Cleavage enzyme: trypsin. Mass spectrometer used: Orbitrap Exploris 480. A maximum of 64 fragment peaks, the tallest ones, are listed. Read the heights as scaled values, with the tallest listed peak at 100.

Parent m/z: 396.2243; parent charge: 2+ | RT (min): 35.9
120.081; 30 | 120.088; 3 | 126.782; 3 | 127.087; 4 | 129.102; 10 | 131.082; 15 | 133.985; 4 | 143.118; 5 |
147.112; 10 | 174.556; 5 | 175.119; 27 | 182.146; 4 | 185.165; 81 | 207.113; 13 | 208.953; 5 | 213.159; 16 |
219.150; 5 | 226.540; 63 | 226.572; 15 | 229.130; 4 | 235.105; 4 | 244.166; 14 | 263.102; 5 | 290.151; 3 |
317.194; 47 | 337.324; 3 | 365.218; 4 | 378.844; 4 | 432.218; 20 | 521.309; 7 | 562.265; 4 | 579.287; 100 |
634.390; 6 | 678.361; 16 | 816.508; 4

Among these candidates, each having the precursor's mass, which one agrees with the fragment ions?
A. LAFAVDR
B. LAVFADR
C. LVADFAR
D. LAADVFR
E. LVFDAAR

Best fit: E
b and y ions with a match: 3 for A, 3 for B, 5 for C, 2 for D and 7 for E.

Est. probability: 0.98
Fragment annotation: 120.08: imm(F), 175.12: y1, 185.17: a2, 213.16: b2, 229.13: y2-NH3, 263.10: internal FD, 290.15: y5²⁺, 317.19: y3, 432.22: y4, 562.27: y5-NH3, 579.29: y5, 678.36: y6